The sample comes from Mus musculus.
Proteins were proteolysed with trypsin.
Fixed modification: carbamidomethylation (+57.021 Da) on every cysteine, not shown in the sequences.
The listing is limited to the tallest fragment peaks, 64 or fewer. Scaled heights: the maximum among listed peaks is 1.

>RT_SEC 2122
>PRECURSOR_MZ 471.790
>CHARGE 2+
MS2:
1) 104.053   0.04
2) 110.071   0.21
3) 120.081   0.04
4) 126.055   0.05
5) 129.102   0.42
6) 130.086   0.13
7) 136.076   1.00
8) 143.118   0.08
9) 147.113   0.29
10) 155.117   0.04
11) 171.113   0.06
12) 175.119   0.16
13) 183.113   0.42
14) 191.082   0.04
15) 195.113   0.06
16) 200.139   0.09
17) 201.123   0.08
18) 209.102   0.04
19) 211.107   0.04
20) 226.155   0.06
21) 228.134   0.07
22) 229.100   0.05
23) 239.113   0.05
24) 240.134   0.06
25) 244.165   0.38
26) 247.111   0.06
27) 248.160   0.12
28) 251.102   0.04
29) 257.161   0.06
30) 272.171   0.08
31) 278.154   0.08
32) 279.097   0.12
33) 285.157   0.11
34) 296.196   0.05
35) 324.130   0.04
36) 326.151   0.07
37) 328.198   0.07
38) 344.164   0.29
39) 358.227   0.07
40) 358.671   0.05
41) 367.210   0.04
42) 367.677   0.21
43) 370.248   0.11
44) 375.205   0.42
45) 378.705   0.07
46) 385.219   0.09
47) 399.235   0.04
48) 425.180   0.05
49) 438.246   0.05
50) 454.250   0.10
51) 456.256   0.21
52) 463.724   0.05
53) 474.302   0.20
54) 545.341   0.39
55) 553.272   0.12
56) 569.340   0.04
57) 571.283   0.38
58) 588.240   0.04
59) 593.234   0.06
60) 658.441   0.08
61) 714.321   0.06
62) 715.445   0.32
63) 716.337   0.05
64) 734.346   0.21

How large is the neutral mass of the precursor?
A neutral mass of 941.565 Da follows from (m/z − 1.00728) × 2.

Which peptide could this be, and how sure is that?
GGLGLAGAKAK
Chance of being right: 99%

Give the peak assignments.
y1-H2O (129.102), y6 (545.341), y8 (715.445), y1 (147.113), y5 (474.302), y1-NH3 (130.086), b4 (285.157), a3 (200.139), y2-NH3 (201.123), internal-AGAK (328.198), y8^2 (358.227), b3 (228.134), a4 (257.161)

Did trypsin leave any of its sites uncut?
Uncut after K9; total 1.

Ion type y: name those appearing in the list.
y1, y5, y6 and y8.

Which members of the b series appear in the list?
b3 and b4.